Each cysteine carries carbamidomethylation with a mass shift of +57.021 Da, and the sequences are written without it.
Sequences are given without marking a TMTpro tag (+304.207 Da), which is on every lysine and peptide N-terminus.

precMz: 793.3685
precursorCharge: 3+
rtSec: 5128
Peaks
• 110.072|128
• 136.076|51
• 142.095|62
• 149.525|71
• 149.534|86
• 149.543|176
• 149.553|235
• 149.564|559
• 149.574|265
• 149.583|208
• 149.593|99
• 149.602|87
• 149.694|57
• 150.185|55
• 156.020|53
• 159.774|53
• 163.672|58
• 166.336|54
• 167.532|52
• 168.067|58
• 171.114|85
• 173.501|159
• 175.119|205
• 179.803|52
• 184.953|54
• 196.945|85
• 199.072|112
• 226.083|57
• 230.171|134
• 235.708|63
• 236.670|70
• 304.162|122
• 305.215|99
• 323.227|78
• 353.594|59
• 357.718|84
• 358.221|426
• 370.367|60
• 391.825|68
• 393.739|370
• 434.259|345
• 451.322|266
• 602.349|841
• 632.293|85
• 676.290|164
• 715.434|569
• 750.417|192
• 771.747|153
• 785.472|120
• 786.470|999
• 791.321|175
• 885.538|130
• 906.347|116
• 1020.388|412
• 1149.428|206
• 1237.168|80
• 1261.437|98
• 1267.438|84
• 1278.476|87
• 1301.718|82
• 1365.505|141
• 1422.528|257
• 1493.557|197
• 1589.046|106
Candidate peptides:
1. EPALAVAGSEENDDENEER - firm
Mods: only the fixed ones
Formula: C90[13C]7H153N25[15N]2O42
Intensity explained: 49%
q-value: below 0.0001
Protein match: Peptidylprolyl isomerase domain and WD repeat-containing protein 1 (Ppwd1, Q8CEC6)
Species: Mus musculus
Observed mass: 2377.084 Da
Order taken from the database: P2-A3, E15-E17
Explained peaks:
171.114: internal-AV
175.119: y_1
304.162: y_2
305.215: cleaved tag
434.259: b_1
602.349: b_3
676.290: y_5
715.434: b_4
786.470: b_5
791.321: y_6
885.538: b_6
906.347: y_7
1020.388: y_8
1149.428: y_9
1261.437: y_10-NH3
1278.476: y_10
1365.505: y_11
1422.528: y_12
1493.557: y_13

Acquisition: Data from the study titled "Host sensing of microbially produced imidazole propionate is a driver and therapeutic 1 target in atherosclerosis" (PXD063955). The specimen is from Mus musculus. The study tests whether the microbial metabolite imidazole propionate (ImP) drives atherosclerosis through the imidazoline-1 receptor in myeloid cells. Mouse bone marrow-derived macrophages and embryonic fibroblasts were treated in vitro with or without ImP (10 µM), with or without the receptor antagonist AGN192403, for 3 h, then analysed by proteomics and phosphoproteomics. The peptides result from digestion with trypsin. MS/MS on Orbitrap Fusion, fragmentation by HCD.